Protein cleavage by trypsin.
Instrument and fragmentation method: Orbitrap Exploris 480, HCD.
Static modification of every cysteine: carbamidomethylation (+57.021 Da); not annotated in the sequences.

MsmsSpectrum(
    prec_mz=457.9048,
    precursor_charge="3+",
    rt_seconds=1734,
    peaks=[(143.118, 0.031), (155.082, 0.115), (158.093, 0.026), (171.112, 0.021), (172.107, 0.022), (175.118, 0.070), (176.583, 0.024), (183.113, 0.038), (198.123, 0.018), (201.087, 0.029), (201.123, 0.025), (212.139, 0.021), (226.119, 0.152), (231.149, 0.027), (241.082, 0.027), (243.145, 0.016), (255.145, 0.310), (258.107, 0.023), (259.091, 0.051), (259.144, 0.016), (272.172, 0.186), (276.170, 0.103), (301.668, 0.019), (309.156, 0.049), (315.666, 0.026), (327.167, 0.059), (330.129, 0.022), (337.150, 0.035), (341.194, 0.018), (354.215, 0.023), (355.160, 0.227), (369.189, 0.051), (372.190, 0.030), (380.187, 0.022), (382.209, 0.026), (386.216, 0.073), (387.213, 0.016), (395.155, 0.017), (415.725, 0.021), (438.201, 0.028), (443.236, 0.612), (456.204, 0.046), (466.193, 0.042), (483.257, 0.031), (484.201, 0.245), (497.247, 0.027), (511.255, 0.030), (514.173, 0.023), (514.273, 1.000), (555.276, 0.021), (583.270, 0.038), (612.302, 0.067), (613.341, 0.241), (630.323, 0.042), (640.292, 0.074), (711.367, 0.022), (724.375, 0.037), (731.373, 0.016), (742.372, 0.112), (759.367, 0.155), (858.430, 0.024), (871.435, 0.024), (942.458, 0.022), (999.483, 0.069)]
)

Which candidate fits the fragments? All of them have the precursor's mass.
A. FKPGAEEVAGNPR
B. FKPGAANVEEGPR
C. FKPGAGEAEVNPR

A: FKPGAEEVAGNPR. Matches among the b and y ions: 15 for A, 6 for B and 8 for C.

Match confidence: almost certain
Annotation: internal VA-CO 143.118, internal PG 155.082, y1-NH3 158.093, internal VA 171.112, y1 175.118, internal AE 201.087, internal PGA 226.119, internal EE-H2O 241.082, y2-NH3 255.145, internal GAE 258.107, internal EE 259.091, b2-NH3 259.144, y2 272.172, b2 276.170, b6++ 315.666, internal AEE 330.129, internal KPGA 354.215, internal PGAE 355.160, y3-NH3 369.189, b7++ 380.187, y3 386.216, y4 443.236, internal PGAEE 484.201, y5-NH3 497.247, y5 514.273, internal PGAEEV 583.270, y6 613.341, b6 630.323, y7-H2O 724.375, a7 731.373, b7 759.367, b8 858.430, y8 871.435, y9 942.458, y10 999.483